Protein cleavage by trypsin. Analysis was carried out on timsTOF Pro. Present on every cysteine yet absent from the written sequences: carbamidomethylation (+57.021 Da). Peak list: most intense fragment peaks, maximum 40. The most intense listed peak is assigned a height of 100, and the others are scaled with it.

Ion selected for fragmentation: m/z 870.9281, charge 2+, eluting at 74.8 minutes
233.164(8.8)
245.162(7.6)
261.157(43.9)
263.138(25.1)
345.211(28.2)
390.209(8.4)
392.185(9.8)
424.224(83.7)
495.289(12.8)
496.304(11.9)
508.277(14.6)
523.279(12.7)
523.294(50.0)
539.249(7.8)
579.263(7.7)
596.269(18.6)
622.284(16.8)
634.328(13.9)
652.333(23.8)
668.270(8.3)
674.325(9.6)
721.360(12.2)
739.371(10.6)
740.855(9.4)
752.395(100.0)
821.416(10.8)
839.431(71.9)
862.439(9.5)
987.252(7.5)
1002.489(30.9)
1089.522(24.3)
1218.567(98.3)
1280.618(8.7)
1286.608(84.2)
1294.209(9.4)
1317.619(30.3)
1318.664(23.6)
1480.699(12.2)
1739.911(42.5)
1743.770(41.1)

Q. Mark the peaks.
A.
345.211	y3 +TPK
508.277	y4 +Y
752.395	y6 +PF
839.431	y7 +S
1002.489	y8 +Y
1089.522	y9 +S
1218.567	y10 +E
1317.619	y11 +V
1480.699	y12 +Y
740.855	y12^2
261.157	b2 +LF
424.224	b3 +Y
523.294	b4 +V
652.333	b5 +E
739.371	b6 +S
821.416	y7-18
634.328	b5-18
721.360	b6-18
233.164	a2
263.138	internal YV
539.249	internal FYVE

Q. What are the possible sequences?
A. LFYVESYSPFYTPK (confident, 99%)

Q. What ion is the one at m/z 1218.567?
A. That's y10 at m/z 1218.567, in other words the last 10 residues (ESYSPFYTPK), charge 1+.

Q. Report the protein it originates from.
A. Homogentisate 1,2-dioxygenase (SAMN05444388_10987, A0A1M5S2T9), residues 168 to 181 (not unique: other genes encoding it, 1).

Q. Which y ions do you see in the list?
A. y3, y4, y6, y7, y8, y9, y10, y11 and y12.

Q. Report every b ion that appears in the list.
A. b2, b3, b4, b5 and b6.